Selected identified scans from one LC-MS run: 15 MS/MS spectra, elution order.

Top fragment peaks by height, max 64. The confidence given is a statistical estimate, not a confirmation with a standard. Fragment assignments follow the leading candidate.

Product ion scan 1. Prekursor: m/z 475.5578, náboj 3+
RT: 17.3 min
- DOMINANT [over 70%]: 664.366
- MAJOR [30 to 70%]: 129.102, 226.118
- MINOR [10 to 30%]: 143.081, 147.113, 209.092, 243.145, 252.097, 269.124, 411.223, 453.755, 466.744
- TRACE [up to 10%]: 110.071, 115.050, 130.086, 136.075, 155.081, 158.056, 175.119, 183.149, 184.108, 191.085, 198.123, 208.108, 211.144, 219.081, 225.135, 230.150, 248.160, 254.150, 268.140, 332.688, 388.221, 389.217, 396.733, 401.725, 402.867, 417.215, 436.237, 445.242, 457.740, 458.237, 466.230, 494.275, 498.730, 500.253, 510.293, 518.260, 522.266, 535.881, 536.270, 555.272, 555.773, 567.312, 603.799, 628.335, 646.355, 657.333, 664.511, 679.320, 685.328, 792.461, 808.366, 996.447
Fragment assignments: 147.113 is y1 +K, 679.320 is y7, 808.366 is y8 +E, 996.447 is y10 +ST, 498.730 is y10²⁺, 555.272 is y11²⁺ +L, 603.799 is y12²⁺ +P, 402.867 is y12³⁺, 219.081 is b2 +SM, 129.102 is y1-H2O, 130.086 is y1-NH3, 191.085 is a2, 110.071 is imm(H), 555.773 is y11²⁺ 13C
Best hit: SMPLSTEGGGSHHK 0.90
Share of listed intensity explained: 24%
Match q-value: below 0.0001
Neutral mass: 1423.652 Da

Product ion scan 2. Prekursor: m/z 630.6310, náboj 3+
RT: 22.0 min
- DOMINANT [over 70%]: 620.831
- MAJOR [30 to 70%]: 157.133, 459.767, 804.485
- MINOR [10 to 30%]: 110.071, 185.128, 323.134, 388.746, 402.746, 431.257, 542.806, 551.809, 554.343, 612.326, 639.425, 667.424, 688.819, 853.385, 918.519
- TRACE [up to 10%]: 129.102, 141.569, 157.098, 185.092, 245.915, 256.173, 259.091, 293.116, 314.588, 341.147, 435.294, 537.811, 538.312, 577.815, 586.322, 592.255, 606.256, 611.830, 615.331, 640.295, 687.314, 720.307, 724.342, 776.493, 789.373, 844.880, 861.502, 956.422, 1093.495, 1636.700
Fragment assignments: 606.256 is y5, 720.307 is y6 +N, 956.422 is y8 +HV, 1093.495 is y9 +H, 640.295 is y11²⁺ +SV, 688.819 is y12²⁺ +P, 724.342 is y13²⁺ +A, 853.385 is y15²⁺ +EE, 185.128 is b2 +AI, 844.880 is y15-NH3²⁺, 157.133 is a2, 110.071 is imm(H)
Best hit: AIEEAPSVHHVNPSC[+57.0215]KD 0.99
Share of listed intensity explained: 25%
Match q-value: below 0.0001
Neutral mass: 1888.871 Da

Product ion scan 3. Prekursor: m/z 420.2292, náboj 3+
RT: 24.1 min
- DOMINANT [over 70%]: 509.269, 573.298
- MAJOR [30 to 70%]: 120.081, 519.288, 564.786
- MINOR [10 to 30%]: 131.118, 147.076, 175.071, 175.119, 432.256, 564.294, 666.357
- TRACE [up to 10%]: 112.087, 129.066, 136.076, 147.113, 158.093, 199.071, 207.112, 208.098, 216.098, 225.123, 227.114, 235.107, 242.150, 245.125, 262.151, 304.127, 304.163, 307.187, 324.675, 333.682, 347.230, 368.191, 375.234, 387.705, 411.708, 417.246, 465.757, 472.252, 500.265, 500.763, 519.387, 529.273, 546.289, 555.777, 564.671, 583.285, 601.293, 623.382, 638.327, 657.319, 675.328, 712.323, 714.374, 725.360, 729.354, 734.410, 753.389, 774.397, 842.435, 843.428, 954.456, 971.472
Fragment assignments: 175.119 is y1 +R, 304.163 is y2 +E, 417.246 is y3 +L, 546.289 is y4 +E, 675.328 is y5 +E, 774.397 is y6 +V, 387.705 is y6²⁺, 465.757 is y7²⁺ +R, 509.269 is y8²⁺ +S, 573.298 is y9²⁺ +Q, 242.150 is b2 +LQ, 842.435 is b7, 158.093 is y1-NH3, 657.319 is y5-H2O, 500.265 is y8-H2O²⁺, 564.294 is y9-H2O²⁺, 564.786 is y9-NH3²⁺, 225.123 is b2-NH3, 216.098 is QS internal, 472.252 is SRVE internal, 112.087 is imm(R-NH3), 500.763 is y8-H2O²⁺ 13C
Best hit: LQSRVEELER 0.99
Share of listed intensity explained: 55%
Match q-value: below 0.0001
Neutral mass: 1257.666 Da

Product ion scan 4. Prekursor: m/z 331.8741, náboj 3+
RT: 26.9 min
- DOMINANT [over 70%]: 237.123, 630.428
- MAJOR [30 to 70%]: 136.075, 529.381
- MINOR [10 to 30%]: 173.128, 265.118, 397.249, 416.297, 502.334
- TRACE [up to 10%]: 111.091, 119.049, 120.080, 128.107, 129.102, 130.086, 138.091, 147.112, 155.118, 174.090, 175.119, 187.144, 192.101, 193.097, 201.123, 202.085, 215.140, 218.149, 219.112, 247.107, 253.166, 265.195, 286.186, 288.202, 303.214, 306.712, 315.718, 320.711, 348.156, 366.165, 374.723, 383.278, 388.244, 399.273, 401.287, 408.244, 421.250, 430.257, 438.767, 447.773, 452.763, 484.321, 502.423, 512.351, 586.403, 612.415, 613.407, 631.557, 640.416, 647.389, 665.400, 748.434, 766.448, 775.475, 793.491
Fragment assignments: 147.112 is y1 +K, 303.214 is y2 +R, 416.297 is y3 +L, 529.381 is y4 +L, 265.195 is y4²⁺, 630.428 is y5 +T, 315.718 is y5²⁺, 793.491 is y6 +Y, 397.249 is y6²⁺, 447.773 is y7²⁺ +T, 201.123 is b2 +VT, 129.102 is y1-H2O, 130.086 is y1-NH3, 286.186 is y2-NH3, 399.273 is y3-NH3, 512.351 is y4-NH3, 612.415 is y5-H2O, 613.407 is y5-NH3, 306.712 is y5-H2O²⁺, 775.475 is y6-H2O, 388.244 is y6-H2O²⁺, 438.767 is y7-H2O²⁺, 173.128 is a2, 187.144 is TL-CO internal, 215.140 is TL internal, 237.123 is TY-CO internal, 247.107 is TY-H2O internal, 265.118 is TY internal, 348.156 is TYT-H2O internal, 366.165 is TYT internal, 383.278 is LLR internal, 484.321 is TLLR internal, 136.075 is imm(Y)
Best hit: VTYTLLRK 0.99
Share of listed intensity explained: 82%
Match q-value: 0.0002
Neutral mass: 992.600 Da

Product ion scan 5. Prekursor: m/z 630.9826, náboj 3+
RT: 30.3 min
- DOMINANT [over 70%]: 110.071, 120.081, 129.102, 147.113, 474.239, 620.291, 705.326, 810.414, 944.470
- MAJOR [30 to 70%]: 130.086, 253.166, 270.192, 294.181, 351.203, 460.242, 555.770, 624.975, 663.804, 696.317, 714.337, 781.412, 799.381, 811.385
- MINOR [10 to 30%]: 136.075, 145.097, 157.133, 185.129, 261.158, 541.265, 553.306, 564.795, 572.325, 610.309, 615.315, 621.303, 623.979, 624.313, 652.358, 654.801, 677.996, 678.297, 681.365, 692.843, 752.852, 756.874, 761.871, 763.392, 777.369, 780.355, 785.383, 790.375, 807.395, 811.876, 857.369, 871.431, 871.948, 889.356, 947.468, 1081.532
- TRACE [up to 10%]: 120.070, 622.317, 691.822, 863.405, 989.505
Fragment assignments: 147.113 is y1 +K, 294.181 is y2 +F, 351.203 is y3 +G, 652.358 is y6 +STI, 781.412 is y7 +E, 944.470 is y8 +Y, 1081.532 is y9 +H, 541.265 is y9²⁺, 811.385 is y14²⁺, 270.192 is b2 +IR, 553.306 is b5 +PGE, 681.365 is b6 +Q, 810.414 is b7 +E, 947.468 is b8 +H, 474.239 is b8²⁺, 555.770 is b9²⁺ +Y, 620.291 is b10²⁺ +E, 663.804 is b11²⁺ +S, 714.337 is b12²⁺ +T, 799.381 is b14²⁺ +IG, 129.102 is y1-H2O, 130.086 is y1-NH3, 763.392 is y7-H2O, 253.166 is b2-NH3, 654.801 is b11-H2O²⁺, 705.326 is b12-H2O²⁺, 761.871 is b13-H2O²⁺, 790.375 is b14-H2O²⁺, 624.975 is prec-H2O³⁺, 110.071 is imm(H), 120.081 is imm(F), 136.075 is imm(Y)
Best hit: IRPGEQEHYESTIGFK 0.99
Share of listed intensity explained: 74%
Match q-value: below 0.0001
Neutral mass: 1889.926 Da

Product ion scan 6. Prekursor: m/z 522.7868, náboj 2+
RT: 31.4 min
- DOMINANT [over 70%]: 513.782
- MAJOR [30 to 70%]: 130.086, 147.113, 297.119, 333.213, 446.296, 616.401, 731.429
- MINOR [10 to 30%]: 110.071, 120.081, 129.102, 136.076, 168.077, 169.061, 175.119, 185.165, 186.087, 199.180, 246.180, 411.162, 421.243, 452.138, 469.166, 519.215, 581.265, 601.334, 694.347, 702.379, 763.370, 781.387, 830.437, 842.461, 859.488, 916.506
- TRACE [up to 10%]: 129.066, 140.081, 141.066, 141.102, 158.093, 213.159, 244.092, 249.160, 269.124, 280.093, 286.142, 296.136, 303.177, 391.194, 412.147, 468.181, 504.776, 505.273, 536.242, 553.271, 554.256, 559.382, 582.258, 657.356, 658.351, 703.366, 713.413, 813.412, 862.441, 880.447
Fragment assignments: 147.113 is y1 +K, 246.180 is y2 +V, 333.213 is y3 +S, 446.296 is y4 +L, 559.382 is y5 +L, 616.401 is y6 +G, 731.429 is y7 +D, 859.488 is y8 +Q, 916.506 is y9 +G, 186.087 is b2 +QG, 129.102 is y1-H2O, 130.086 is y1-NH3, 713.413 is y7-H2O, 842.461 is y8-NH3, 421.243 is y8-H2O²⁺, 168.077 is b2-H2O, 169.061 is b2-NH3, 296.136 is b3-H2O, 297.119 is b3-NH3, 411.162 is b4-H2O, 412.147 is b4-NH3, 468.181 is b5-H2O, 469.166 is b5-NH3, 581.265 is b6-H2O, 694.347 is b7-H2O, 781.387 is b8-H2O, 880.447 is b9-H2O, 158.093 is a2, 513.782 is prec-H2O²⁺, 244.092 is QD internal, 286.142 is DGL internal
Best hit: QGQDGLLSVK 0.99
Share of listed intensity explained: 69%
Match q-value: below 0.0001
Neutral mass: 1043.559 Da

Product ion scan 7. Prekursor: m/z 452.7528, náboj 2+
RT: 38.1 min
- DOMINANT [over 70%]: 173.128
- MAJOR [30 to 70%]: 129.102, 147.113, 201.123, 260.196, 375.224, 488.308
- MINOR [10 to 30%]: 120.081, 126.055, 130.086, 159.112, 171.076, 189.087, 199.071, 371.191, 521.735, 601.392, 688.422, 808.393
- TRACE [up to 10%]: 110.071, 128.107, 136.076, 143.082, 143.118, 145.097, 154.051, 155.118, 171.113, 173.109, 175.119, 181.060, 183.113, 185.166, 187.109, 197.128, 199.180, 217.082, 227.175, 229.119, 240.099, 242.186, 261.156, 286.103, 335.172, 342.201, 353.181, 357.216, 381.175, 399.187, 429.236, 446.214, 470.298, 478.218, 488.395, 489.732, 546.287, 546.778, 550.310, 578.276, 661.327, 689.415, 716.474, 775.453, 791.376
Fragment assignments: 147.113 is y1 +K, 260.196 is y2 +L, 375.224 is y3 +D, 488.308 is y4 +I, 601.392 is y5 +L, 688.422 is y6 +S, 775.453 is y7 +S, 217.082 is b2 +ES, 129.102 is y1-H2O, 130.086 is y1-NH3, 242.186 is y2-H2O, 357.216 is y3-H2O, 470.298 is y4-H2O, 199.071 is b2-H2O, 286.103 is b3-H2O, 399.187 is b4-H2O, 189.087 is a2, 342.201 is LID internal, 429.236 is SLID internal
Best hit: ESSLIDLK 0.99
Share of listed intensity explained: 46%
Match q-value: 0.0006
Neutral mass: 903.491 Da

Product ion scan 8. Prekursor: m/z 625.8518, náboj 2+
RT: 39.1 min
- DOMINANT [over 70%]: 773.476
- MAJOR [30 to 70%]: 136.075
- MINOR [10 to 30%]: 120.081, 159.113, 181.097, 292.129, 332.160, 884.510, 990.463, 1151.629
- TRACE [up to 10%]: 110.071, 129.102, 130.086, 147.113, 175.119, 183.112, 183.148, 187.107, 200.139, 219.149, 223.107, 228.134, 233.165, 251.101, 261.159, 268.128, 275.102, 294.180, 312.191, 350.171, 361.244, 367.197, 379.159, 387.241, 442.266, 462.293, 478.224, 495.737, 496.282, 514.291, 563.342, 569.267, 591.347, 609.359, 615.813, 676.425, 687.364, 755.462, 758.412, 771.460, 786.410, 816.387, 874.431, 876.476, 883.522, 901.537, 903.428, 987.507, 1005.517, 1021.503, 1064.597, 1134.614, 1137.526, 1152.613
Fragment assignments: 147.113 is y1 +K, 361.244 is y3 +TL, 462.293 is y4 +T, 563.342 is y5 +T, 676.425 is y6 +I, 773.476 is y7 +P, 387.241 is y7²⁺, 901.537 is y8 +Q, 1064.597 is y9 +Y, 1151.629 is y10 +S, 187.107 is b2 +VS, 350.171 is b3 +Y, 478.224 is b4 +Q, 129.102 is y1-H2O, 130.086 is y1-NH3, 755.462 is y7-H2O, 883.522 is y8-H2O, 884.510 is y8-NH3, 442.266 is y8-H2O²⁺, 332.160 is b3-H2O, 159.113 is a2, 223.107 is SY-CO internal, 251.101 is SY internal, 292.129 is YQ internal, 294.180 is PIT-H2O internal, 312.191 is PIT internal, 379.159 is SYQ internal, 136.075 is imm(Y)
Best hit: VSYQPITTTLK 0.99
Share of listed intensity explained: 69%
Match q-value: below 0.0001
Neutral mass: 1249.689 Da

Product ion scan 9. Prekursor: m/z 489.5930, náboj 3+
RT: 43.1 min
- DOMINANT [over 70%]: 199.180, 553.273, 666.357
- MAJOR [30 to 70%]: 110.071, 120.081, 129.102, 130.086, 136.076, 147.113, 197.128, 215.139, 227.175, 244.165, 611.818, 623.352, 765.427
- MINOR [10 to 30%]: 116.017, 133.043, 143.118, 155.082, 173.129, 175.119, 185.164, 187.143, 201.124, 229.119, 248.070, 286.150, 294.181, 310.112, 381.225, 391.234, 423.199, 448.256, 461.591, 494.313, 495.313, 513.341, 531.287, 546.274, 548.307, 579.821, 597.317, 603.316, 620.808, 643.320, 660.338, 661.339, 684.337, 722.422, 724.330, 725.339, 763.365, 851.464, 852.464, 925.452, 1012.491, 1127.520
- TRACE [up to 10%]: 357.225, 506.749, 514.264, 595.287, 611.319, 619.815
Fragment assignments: 147.113 is y1 +K, 244.165 is y2 +P, 381.225 is y3 +H, 553.273 is y5 +GD, 666.357 is y6 +I, 765.427 is y7 +V, 925.452 is y8 +C[+57.0215], 1012.491 is y9 +S, 506.749 is y9²⁺, 1127.520 is y10 +D, 620.808 is y11²⁺ +L, 227.175 is b2 +LL, 129.102 is y1-H2O, 130.086 is y1-NH3, 684.337 is b6-H2O, 199.180 is a2, 201.124 is LD-CO internal, 229.119 is LD internal, 248.070 is SC[+57.0215] internal, 423.199 is IGDH internal, 110.071 is imm(H), 133.043 is imm(C(cam))
Best hit: LLLDSC[+57.0215]VIGDHPK 0.99
Share of listed intensity explained: 49%
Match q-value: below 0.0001
Neutral mass: 1465.757 Da
Probable second peptide in the scan: ELIREVEM[+15.9949]GPFK (3+), giving 294.181 is y2, 391.234 is y3, 448.256 is y4, 595.287 is y5, 724.330 is y6

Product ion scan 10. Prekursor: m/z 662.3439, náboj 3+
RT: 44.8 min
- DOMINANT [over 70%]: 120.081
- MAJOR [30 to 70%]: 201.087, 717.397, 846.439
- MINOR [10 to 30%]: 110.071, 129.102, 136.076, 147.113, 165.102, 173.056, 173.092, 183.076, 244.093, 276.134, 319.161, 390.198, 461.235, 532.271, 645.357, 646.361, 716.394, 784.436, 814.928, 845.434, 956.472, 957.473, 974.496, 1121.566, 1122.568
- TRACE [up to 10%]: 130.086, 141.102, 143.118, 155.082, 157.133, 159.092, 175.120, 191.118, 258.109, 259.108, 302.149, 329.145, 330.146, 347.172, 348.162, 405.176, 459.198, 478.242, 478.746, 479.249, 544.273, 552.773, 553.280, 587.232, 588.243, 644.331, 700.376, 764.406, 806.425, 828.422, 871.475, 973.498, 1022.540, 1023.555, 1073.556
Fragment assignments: 147.113 is y1 +K, 1073.556 is y9, 700.376 is y12²⁺ +LNV, 764.406 is y13²⁺ +Q, 814.928 is y14²⁺ +T, 871.475 is y15²⁺ +L, 173.056 is b2 +DG, 244.093 is b3 +A, 129.102 is y1-H2O, 130.086 is y1-NH3, 806.425 is y14-NH3²⁺, 329.145 is EQA internal, 110.071 is imm(H), 120.081 is imm(F)
Best hit: DGALTQLNVAFSREQAHK 0.90
Share of listed intensity explained: 28%
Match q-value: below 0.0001
Neutral mass: 1984.010 Da
Probable second peptide in the scan: EAFQEALAAAGDK (2+), giving 201.087 is b2, 319.161 is y3, 390.198 is y4, 461.235 is y5, 532.271 is y6, 645.357 is y7, 716.394 is y8, 845.434 is y9, 973.498 is y10

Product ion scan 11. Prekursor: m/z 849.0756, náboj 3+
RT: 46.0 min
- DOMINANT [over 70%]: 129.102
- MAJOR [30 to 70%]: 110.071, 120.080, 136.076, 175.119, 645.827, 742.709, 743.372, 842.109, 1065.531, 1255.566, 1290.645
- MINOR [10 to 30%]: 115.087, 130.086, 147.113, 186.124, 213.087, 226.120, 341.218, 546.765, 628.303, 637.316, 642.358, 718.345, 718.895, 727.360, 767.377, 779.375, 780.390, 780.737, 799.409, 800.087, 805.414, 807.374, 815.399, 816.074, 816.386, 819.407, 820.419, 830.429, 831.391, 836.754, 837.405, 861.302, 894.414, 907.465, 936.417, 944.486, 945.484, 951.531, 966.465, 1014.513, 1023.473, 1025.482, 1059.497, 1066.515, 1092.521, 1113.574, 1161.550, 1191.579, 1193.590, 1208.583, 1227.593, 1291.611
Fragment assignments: 175.119 is y1 +R, 820.419 is y7, 907.465 is y8 +S, 1065.531 is y10 +GT, 1193.590 is y11 +Q, 1290.645 is y12 +P, 645.827 is y12²⁺, 727.360 is y13²⁺ +Y, 966.465 is y17²⁺, 945.484 is b9, 1092.521 is b10 +M[+15.9949], 546.765 is b10²⁺, 1255.566 is b11 +Y, 628.303 is b11²⁺, 637.316 is y12-NH3²⁺, 718.345 is y13-H2O²⁺, 780.390 is b8-H2O, 1191.579 is b11-CH4SO, 129.102 is a2, 226.120 is PQ internal, 120.080 is imm(F), 136.076 is imm(Y)
Best hit: GVAERTPSFM[+15.9949]YPQGTSSSQMVLR 0.90
Share of listed intensity explained: 47%
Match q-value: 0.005
Neutral mass: 2544.205 Da

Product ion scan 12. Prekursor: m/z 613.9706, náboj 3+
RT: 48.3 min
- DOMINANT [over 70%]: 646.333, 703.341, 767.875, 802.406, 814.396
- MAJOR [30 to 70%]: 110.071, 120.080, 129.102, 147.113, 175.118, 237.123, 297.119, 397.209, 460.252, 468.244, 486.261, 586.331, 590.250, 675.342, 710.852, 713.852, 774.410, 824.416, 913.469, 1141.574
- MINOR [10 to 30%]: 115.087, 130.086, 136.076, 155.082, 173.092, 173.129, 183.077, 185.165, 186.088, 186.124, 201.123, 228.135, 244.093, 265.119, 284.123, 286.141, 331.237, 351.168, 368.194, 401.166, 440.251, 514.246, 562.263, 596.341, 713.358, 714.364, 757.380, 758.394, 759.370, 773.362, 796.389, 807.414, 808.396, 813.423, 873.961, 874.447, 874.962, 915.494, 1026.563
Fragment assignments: 175.118 is y1 +R, 757.380 is y6, 814.396 is y7 +G, 913.469 is y8 +V, 1026.563 is y9 +I, 1141.574 is y10 +D, 713.852 is y13²⁺ +DAV, 796.389 is y7-H2O, 183.077 is b2-H2O, 297.119 is b3-H2O, 173.092 is a2, 286.141 is VDA internal, 401.166 is DAVD internal, 110.071 is imm(H)
Best hit: EANVDAVDIVGC[+57.0215]TALHR 0.90
Share of listed intensity explained: 25%
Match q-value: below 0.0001
Neutral mass: 1838.890 Da

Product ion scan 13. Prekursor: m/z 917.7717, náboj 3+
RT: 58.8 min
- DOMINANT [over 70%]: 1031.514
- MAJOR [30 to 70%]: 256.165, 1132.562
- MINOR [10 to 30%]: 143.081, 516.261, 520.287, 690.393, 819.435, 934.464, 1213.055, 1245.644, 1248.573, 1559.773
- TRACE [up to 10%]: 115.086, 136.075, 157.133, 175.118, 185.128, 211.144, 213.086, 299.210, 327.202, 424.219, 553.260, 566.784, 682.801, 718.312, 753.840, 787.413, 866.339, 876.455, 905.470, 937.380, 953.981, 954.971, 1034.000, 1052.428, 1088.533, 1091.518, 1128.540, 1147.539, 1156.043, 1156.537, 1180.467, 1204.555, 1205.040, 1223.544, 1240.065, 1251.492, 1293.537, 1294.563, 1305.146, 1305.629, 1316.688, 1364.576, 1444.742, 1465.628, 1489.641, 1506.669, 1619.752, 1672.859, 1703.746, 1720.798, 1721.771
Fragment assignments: 175.118 is y1 +R, 520.287 is y4 +PFT, 690.393 is y6 +GL, 819.435 is y7 +E, 934.464 is y8 +D, 1031.514 is y9 +P, 516.261 is y9²⁺, 1132.562 is y10 +T, 566.784 is y10²⁺, 1245.644 is y11 +L, 1316.688 is y12 +A, 1444.742 is y13 +Q, 1559.773 is y14 +D, 1672.859 is y15 +I, 953.981 is y17²⁺ +PH, 1034.000 is y18²⁺ +C[+57.0215], 1091.518 is y19²⁺ +D, 1156.043 is y20²⁺ +E, 1213.055 is y21²⁺ +N, 1248.573 is y22²⁺ +A, 143.081 is b2 +AA, 256.165 is b3 +L, 327.202 is b4 +A, 718.312 is b13²⁺, 1506.669 is b14 +A, 753.840 is b14²⁺, 1619.752 is b15 +L, 1720.798 is b16 +T, 1204.555 is y21-NH3²⁺, 1240.065 is y22-NH3²⁺, 424.219 is b5-NH3, 553.260 is b6-NH3, 1489.641 is b14-NH3, 1156.537 is b22-NH3²⁺, 115.086 is a2, 299.210 is a4, 157.133 is AL-CO internal, 185.128 is AL internal, 211.144 is LP internal, 213.086 is PD internal
Best hit: AALANEDC[+57.0215]PHIDQALTPDEGLPFTR 0.99
Share of listed intensity explained: 82%
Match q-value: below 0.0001
Neutral mass: 2750.293 Da

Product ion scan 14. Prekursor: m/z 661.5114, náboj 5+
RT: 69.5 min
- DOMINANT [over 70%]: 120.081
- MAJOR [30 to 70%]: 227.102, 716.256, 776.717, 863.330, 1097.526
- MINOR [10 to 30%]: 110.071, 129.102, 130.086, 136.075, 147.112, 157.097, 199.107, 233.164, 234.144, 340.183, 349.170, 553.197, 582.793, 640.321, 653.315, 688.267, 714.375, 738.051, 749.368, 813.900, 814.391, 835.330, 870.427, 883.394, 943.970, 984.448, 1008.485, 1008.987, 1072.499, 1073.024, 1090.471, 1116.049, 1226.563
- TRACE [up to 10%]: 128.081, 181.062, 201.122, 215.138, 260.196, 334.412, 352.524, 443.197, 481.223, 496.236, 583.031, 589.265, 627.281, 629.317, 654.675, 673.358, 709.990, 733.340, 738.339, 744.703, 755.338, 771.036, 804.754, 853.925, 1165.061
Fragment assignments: 147.112 is y1 +K, 260.196 is y2 +L, 673.358 is y5 +SYY, 749.368 is y12²⁺, 813.900 is y13²⁺ +E, 870.427 is y14²⁺ +L, 943.970 is y15²⁺ +F, 1008.485 is y16²⁺ +E, 1116.049 is y18²⁺ +SQ, 776.717 is y19³⁺ +P, 814.391 is y20³⁺ +I, 553.197 is b6, 716.256 is b7 +Y, 863.330 is b8 +F, 129.102 is y1-H2O, 130.086 is y1-NH3, 640.321 is y10-H2O²⁺, 688.267 is a7, 835.330 is a8, 201.122 is SL internal, 110.071 is imm(H), 120.081 is imm(F), 136.075 is imm(Y), 1008.987 is y16²⁺ 13C
Best hit: HGAGDDYFIPSQEFLEAERMHSLSYYLK 0.90
Share of listed intensity explained: 55%
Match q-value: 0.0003
Neutral mass: 3302.521 Da

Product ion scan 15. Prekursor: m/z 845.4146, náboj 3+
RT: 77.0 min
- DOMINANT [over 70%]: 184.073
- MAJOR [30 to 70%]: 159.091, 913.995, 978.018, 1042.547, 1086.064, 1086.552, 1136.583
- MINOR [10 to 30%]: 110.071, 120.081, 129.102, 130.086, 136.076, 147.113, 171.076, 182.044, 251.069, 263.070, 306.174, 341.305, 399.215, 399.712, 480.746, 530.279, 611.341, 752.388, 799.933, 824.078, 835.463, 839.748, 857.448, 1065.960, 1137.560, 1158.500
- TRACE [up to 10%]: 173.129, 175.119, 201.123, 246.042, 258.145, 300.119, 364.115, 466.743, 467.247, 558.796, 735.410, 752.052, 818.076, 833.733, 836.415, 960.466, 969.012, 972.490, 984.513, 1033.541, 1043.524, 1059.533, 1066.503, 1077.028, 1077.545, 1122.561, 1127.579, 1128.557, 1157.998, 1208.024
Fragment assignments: 175.119 is y1 +R, 835.463 is y7, 735.410 is y12²⁺, 799.933 is y13²⁺ +E, 857.448 is y14²⁺ +D, 913.995 is y15²⁺ +L, 978.018 is y16²⁺ +Q, 1042.547 is y17²⁺ +E, 1086.064 is y18²⁺ +S, 1136.583 is y19²⁺ +T, 263.070 is b2 +DM[+15.9949], 364.115 is b3 +T, 969.012 is y16-H2O²⁺, 1033.541 is y17-H2O²⁺, 1077.545 is y18-NH3²⁺, 1127.579 is y19-H2O²⁺, 300.119 is b3-CH4SO, 824.078 is prec-CH4SO³⁺, 839.748 is prec-NH3³⁺, 110.071 is imm(H), 120.081 is imm(F)
Best hit: DM[+15.9949]TSEQLDEILRDHTEIVFAR 0.90
Share of listed intensity explained: 41%
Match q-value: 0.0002
Neutral mass: 2533.222 Da

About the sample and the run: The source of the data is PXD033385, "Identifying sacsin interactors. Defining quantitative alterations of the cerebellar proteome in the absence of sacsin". Organisms in this study: Homo sapiens and Mus musculus. Experimental condition: strain: C57BL/6; material: cerebellum; genotype: Sacs knockout; extract: whole tissue lysate (8 M urea); method: Orbitrap Exploris 480. The proteins underwent trypsin digestion. The data were collected using HCD fragmentation.